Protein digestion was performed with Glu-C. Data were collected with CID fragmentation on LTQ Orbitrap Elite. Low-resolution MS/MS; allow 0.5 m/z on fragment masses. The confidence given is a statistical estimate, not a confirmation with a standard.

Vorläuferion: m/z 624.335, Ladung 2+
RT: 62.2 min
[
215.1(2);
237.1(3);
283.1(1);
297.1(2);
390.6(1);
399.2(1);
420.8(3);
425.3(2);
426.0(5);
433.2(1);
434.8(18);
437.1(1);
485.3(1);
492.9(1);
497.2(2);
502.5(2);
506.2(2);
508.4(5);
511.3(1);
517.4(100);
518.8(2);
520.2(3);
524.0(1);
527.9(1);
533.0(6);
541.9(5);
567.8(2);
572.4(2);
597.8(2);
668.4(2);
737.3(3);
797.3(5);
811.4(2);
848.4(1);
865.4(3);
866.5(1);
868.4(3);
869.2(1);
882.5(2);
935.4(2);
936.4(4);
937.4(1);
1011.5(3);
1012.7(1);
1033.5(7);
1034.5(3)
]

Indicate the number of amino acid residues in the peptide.
The peptide has 12 residues.

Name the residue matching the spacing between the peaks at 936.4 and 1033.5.
The observed gap, 97.1, agrees with the residue mass of proline (P), 97.1.

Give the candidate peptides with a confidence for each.
LTPAQKTAAEAF
Probability correct: 0.99

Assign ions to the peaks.
517.4 is y10++, 1033.5 is y10+, 541.9 is b11++, 936.4 is y9+, 1034.5 is y10+ isotope, 737.3 is y7+, 1011.5 is b10+, 237.1 is y2+, 1012.7 is b10+ isotope, 937.4 is y9+ isotope